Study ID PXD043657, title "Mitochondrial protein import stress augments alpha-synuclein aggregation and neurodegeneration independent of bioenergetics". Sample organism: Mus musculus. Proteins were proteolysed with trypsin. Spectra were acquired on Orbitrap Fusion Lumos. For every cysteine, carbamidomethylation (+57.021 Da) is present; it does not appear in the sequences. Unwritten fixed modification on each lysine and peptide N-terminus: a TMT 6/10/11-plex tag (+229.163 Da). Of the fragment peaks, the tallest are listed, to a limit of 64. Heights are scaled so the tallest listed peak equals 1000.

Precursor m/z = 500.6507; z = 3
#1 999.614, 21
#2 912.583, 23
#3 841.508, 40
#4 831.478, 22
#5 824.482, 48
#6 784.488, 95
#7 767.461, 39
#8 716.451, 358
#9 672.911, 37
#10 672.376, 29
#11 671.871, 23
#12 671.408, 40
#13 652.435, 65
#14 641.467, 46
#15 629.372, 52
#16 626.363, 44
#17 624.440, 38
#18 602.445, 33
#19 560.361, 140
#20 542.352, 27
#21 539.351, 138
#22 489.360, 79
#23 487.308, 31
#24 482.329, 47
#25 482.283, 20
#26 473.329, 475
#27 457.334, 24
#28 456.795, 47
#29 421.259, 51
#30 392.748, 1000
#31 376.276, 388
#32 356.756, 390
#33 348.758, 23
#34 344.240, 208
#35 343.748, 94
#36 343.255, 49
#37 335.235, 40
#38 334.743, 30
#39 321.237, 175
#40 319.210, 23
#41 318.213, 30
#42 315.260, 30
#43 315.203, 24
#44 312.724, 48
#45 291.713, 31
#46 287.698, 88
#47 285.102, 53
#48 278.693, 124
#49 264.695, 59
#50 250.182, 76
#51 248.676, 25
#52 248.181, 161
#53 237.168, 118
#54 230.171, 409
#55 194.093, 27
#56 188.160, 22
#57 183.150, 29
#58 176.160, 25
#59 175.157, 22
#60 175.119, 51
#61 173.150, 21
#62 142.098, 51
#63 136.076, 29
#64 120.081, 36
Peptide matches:
1. IRGIN[+0.9840]GVSPK (99%)
Modifications: deamidation on N5; Molecular formula: C61[13C]8H120N16[15N]2O18; Error: +4.4 ppm; Intensity explained: 62%; Bond coverage: 9 of 9; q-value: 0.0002; Residues whose order the peaks leave open: none
Fragment matches: y1 376.28, y2 473.33, y2^2 237.17, y3 560.36, y5 716.45, y6 831.48, b1 343.26, b2^2 250.18, b3^2 278.69, b4^2 335.24, b5 784.49, b5^2 392.75, b6 841.51, b6^2 421.26, y3-H2O 542.35, b2-NH3 482.33, b3-NH3 539.35, b4-NH3 652.44, b5-NH3 767.46, b6-NH3 824.48, a1 315.26, intact tag 230.17